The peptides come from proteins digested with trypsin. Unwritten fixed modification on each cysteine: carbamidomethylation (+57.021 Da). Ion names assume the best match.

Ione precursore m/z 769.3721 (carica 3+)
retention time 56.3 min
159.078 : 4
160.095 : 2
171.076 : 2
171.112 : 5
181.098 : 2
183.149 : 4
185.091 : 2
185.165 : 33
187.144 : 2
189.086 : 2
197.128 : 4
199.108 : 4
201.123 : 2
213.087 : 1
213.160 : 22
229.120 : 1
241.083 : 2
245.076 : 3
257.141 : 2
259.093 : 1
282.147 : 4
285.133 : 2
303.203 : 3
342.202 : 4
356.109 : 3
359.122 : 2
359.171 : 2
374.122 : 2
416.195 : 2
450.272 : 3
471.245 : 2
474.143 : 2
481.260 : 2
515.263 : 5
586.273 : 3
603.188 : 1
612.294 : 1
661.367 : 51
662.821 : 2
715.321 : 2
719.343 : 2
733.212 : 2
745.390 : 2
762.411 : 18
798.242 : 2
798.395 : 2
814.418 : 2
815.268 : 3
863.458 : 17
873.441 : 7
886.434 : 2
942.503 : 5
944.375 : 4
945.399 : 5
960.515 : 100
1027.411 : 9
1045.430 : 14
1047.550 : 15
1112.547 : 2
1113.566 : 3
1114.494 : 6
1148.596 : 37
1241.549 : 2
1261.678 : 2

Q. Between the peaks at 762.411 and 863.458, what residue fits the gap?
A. It works out to 101.047, which fits threonine (T) (residue mass 101.048).

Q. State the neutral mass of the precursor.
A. 2305.094 Da, the result of (m/z minus 1.00728) times 3.

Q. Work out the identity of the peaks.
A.
- y3 +GVK, 303.20
- y4 +F, 450.27
- y6 +PN, 661.37
- y7 +T, 762.41
- y8 +T, 863.46
- y9 +P, 960.52
- y10 +S, 1047.55
- y11 +T, 1148.60
- y12 +I, 1261.68
- b2 +LV, 213.16
- b3 +E, 342.20
- b4 +E, 471.25
- b5 +D, 586.27
- b6 +E, 715.32
- b8 +ND, 944.38
- b9 +T, 1045.43
- y7-NH3, 745.39
- y9-H2O, 942.50
- b9-H2O, 1027.41
- b11-H2O, 1241.55
- a2, 185.17
- internal TS-H2O, 171.08
- internal PT-CO, 171.11
- internal PT-H2O, 181.10
- internal SP, 185.09
- internal TS, 189.09
- internal PT, 199.11
- internal VE-CO, 201.12
- internal VE, 229.12
- internal EE-H2O, 241.08
- internal ED, 245.08
- internal EE, 259.09
- internal EED-H2O, 356.11
- internal DEN, 359.12
- internal PNF, 359.17
- internal EED, 374.12
- internal PNFG, 416.20
- internal DEND, 474.14
- internal PNFGV, 515.26

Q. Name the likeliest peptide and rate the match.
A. LVEEDENDTITSPTTPNFGVK (confidence 0.99)

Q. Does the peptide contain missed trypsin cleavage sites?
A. None.

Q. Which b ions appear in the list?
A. b2, b3, b4, b5, b6, b8 and b9.

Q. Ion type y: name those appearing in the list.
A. y3, y4, y6, y7, y8, y9, y10, y11 and y12.

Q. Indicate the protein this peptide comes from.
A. cAMP-dependent protein kinase regulatory subunit (SMACR_03233, A0A8S9A2G6), residues 30 to 50.